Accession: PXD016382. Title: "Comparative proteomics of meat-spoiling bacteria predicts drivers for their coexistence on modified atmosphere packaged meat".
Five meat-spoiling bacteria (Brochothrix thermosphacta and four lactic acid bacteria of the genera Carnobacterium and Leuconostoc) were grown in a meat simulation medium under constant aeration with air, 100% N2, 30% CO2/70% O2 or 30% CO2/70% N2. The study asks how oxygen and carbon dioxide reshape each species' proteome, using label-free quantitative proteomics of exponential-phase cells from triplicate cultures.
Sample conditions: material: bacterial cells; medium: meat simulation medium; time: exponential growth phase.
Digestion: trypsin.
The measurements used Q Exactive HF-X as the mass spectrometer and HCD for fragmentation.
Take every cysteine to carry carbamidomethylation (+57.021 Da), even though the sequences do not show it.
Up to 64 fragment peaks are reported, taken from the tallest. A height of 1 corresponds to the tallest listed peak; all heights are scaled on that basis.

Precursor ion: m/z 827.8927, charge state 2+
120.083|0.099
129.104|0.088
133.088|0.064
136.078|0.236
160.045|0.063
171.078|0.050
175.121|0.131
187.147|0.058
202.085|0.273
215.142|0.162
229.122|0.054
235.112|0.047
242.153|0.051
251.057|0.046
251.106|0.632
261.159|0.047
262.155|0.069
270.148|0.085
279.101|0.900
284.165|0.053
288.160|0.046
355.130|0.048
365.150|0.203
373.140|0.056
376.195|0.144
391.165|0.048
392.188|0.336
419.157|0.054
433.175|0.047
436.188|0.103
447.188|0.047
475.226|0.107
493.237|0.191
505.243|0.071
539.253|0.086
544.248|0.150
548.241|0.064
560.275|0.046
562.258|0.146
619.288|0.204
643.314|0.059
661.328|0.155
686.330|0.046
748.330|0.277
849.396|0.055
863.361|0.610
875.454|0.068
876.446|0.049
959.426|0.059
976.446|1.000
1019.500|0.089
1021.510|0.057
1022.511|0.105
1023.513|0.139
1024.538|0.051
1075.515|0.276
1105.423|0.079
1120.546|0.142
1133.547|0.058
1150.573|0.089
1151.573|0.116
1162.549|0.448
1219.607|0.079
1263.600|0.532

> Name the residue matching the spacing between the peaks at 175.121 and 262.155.
They sit 87.034 apart, and that matches serine (S) (residue mass 87.032).

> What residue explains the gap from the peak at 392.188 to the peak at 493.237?
A gap of 101.049 fits threonine (T), residue mass 101.048.

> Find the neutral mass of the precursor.
Multiplying (m/z − 1.00728) by 2 gives a neutral mass of 1653.771 Da.

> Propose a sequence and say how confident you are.
DYITSVLDENENSR
Estimated probability: 99%

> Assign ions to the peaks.
976.446,y8
279.101,b2
251.106,a2
863.361,y7
1263.600,y11
1162.549,y10
392.188,b3
748.330,y6
1075.515,y9
136.078,immonium Y
619.288,y5
493.237,b4
215.142,internal-IT
661.328,b6-H2O
562.258,b5-H2O
376.195,y3
175.121,y1
475.226,b4-H2O
270.148,internal-TSV-H2O
505.243,y4
262.155,y2
959.426,y8-NH3
187.147,internal-IT-CO
373.140,internal-ENE
229.122,internal-LD
355.130,internal-ENE-H2O
288.160,internal-TSV
Apparently also in the isolation window: SNYAVTGLYFYDNK (2+), giving b2 202.085, y2 261.159, b3 365.150, b4 436.188, y4 539.253, y8 1019.500, y9 1120.546